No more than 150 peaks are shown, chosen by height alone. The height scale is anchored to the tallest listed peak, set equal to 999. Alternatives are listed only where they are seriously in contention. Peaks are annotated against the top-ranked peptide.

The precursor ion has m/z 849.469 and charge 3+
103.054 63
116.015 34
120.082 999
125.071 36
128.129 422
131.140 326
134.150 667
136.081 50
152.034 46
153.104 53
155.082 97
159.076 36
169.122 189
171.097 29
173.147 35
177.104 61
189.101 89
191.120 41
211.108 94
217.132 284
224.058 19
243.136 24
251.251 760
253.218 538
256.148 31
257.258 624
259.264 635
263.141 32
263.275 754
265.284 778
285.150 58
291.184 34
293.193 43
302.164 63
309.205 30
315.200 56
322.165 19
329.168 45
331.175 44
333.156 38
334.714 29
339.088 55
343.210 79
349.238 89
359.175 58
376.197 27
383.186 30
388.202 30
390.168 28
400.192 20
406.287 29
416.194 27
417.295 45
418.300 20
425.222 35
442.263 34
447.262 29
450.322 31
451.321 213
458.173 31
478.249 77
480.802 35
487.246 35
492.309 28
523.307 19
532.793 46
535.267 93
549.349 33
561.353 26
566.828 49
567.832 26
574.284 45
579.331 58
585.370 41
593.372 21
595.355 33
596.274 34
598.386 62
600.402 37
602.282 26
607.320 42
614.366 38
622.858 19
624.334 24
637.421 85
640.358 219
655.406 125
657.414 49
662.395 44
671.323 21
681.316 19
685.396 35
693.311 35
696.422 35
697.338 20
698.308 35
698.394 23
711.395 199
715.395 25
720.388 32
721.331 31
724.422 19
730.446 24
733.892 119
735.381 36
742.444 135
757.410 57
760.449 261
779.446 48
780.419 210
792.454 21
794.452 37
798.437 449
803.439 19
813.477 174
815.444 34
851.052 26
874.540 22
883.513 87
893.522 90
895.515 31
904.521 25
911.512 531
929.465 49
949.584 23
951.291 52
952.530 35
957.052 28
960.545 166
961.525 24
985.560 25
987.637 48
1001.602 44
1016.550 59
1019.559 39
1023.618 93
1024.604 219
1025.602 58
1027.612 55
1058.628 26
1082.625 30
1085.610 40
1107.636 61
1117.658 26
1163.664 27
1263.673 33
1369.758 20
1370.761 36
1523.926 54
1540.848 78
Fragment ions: 451.32 y1 +K[TMTpro]; 598.39 y2 +F; 655.41 y3 +G; 742.44 y4 +S; 813.48 y5 +A; 960.55 y6 +F; 1107.64 y7 +F; 640.36 b3 +[TMTpro]-STF; 711.40 b4 +A; 798.44 b5 +S; 911.51 b6 +L; 1024.60 b7 +I; 291.18 y2-NH3^2; 724.42 y4-H2O; 780.42 b5-H2O; 893.52 b6-H2O; 883.51 a6; 120.08 imm. F; 128.13 reporter; 131.14 reporter; 134.15 reporter; 1025.60 b7 13C
First choice: [TMTpro]-STFASLIGPFGGFFASGFK[TMTpro], 99%
PTMs: a TMTpro tag on the N-terminus and a TMTpro tag on K19 | Formula: C111[13C]14H182N22[15N]4O30 | Calculated monoisotopic mass: 2545.3866 Da | Share of listed intensity explained: 36% | Neutral mass: 2545.385 Da | Specificity: one end was not made by the enzyme | Order taken from the database: S1-F3, G8-G12

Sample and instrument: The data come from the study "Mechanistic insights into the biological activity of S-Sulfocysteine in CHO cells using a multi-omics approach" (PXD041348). Derived from Cricetulus griseus. The sample: run type: fraction series; strain: CHO-K1 GS; material: cells; extract: tryptic peptides, high pH reversed-phase fraction; fraction: fraction 4. Digestion: trypsin. Recorded on timsTOF Pro.